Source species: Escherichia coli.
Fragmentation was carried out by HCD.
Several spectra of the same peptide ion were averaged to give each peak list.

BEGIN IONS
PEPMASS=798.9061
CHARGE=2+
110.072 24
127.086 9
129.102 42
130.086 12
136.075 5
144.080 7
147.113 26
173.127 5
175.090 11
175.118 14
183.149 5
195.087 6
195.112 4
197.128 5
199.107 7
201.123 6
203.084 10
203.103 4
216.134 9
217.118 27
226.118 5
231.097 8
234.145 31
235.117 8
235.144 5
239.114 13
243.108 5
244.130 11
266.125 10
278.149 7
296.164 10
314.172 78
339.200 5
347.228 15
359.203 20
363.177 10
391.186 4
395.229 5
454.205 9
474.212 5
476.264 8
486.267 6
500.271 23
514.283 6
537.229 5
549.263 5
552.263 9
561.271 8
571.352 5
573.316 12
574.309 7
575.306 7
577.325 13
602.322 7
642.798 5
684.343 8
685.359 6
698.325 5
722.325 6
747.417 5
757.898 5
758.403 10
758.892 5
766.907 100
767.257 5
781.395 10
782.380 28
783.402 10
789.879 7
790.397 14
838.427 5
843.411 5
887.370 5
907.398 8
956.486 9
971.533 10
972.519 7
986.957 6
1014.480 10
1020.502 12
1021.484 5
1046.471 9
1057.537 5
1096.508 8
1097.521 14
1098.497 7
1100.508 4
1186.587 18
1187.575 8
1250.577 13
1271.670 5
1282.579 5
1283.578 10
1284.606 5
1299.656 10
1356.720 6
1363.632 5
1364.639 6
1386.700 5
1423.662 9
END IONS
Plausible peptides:
1. RM(+15.99)AFAEQGITELSK (firm)
PTMs: oxidation on M2
Molecular formula: C68H113N19O23S
Bond coverage: 8 of 13
From protein: Cell division protein FtsZ (ftsZ, P0A9A6)
Position in protein: 142-155
Species: Escherichia coli
Interpreted peaks: 147.113 [y1]; 234.145 [y2]; 347.228 [y3]; 476.264 [y4]; 577.325 [y5]; 747.417 [y7]; 722.325 [b6]; 907.398 [b8]; 454.205 [b8^2]; 1020.502 [b9]; 561.271 [b10^2]; 1250.577 [b11]; 1363.632 [b12]; 129.102 [y1-H2O]; 130.086 [y1-NH3]; 216.134 [y2-H2O]; 217.118 [y2-NH3]; 1057.537 [y10-H2O]; 1423.662 [y13-NH3]; 843.411 [b8-CH4SO]; 956.486 [b9-CH4SO]; 552.263 [b10-H2O^2]; 1186.587 [b11-CH4SO]; 1299.656 [b12-CH4SO]; 1386.700 [b13-CH4SO]; 766.907 [precursor-CH4SO^2]; 789.879 [precursor-H2O^2]; 790.397 [precursor-NH3^2]; 235.144 [y2 M+1]; 1187.575 [b11-CH4SO M+1]; 1364.639 [b12 M+1]